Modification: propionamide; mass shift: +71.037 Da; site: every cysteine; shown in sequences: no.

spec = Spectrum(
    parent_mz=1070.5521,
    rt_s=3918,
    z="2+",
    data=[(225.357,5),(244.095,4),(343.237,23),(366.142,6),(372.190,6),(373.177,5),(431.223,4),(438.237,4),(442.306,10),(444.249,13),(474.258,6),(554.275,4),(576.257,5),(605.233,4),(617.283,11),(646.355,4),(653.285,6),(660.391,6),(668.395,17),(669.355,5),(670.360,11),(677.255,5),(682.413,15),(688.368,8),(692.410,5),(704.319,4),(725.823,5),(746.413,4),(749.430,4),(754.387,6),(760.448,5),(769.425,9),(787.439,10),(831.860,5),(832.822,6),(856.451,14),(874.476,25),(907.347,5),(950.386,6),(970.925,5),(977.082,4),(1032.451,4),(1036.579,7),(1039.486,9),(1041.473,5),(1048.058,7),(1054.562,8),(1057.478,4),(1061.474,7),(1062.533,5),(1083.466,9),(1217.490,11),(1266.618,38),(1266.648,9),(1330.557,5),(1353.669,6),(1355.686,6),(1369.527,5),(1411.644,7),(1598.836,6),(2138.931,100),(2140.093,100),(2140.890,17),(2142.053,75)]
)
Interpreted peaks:
343.24	y3 +PVK
442.31	y4 +V
668.40	y6 +PE
1054.56	y10
1266.62	y12 +PD
1353.67	y13 +S
688.37	b6
787.44	b7 +V
874.48	b8 +S
670.36	b6-H2O
769.43	b7-H2O
856.45	b8-H2O
2140.09	precursor
Best candidate: TLVLSCVSPDNANSPEVPVK
Chance of being right: 0.90
Not ruled out: none in contention
Mods: only the fixed ones | Precursor error: +0.7 ppm | Matched intensity: 37% | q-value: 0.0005 | Protein: Plexin-A4 (PLXNA4, Q9HCM2) | Residues: 1499-1518 | Order not shown by the fragments: T1-C6, P9-D10, N11-S14, P15-E16, P18-K20

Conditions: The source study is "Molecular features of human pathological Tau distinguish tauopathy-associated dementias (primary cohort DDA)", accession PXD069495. Origin (species): Homo sapiens. Sample conditions: material: cerebral cortex; clinical group: chronic traumatic encephalopathy; extract: sarkosyl-insoluble fraction. Digestion was done with trypsin. Instrument of acquisition: timsTOF Pro.